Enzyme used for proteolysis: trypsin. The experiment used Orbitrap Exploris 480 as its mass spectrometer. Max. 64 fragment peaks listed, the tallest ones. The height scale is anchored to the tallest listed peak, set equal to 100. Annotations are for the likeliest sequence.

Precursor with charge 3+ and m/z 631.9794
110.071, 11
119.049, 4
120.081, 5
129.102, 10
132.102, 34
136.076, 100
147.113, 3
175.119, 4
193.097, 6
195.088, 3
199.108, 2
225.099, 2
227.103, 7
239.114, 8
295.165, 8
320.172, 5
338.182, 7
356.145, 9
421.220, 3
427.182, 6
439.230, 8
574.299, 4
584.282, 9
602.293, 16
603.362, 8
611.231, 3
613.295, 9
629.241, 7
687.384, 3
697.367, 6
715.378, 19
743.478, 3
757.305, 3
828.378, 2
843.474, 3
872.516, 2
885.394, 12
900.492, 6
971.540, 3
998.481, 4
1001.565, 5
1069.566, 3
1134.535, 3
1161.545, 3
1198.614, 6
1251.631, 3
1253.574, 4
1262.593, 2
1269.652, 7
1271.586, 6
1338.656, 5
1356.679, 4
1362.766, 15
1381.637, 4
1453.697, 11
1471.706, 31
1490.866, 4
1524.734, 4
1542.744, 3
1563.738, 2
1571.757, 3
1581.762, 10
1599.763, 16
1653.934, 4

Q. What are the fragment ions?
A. 132.102 [y1] | 295.165 [y2] | 338.182 [b3] | 439.230 [b4] | 602.293 [b5] | 715.378 [b6] | 843.474 [b7] | 1069.566 [b9] | 1198.614 [b10] | 1269.652 [b11] | 1356.679 [b12] | 1471.706 [b13] | 1542.744 [b14] | 1599.763 [b15] | 1161.545 [y11-18] | 320.172 [b3-18] | 421.220 [b4-18] | 584.282 [b5-18] | 697.367 [b6-18] | 1251.631 [b11-18] | 1453.697 [b13-18] | 1524.734 [b14-18] | 1581.762 [b15-18] | 574.299 [a5] | 687.384 [a6] | 199.108 [internal PE-28] | 225.099 [internal SH] | 227.103 [internal PE] | 239.114 [internal HT] | 356.145 [internal PEE] | 427.182 [internal PEEA] | 629.241 [internal PEEASD] | 110.071 [imm(H)] | 136.076 [imm(Y)]

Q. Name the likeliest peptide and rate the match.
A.
* ISHTYIKPEEASDAGYL (99%)

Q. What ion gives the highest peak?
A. The peak at m/z 136.076 is the ion imm(Y), which here means the immonium ion of tyrosine.

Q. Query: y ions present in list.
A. y1 and y2.

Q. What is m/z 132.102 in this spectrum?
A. The ion y1 accounts for m/z 132.102: the last residue (L), charge 1+.

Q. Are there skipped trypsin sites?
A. None were missed.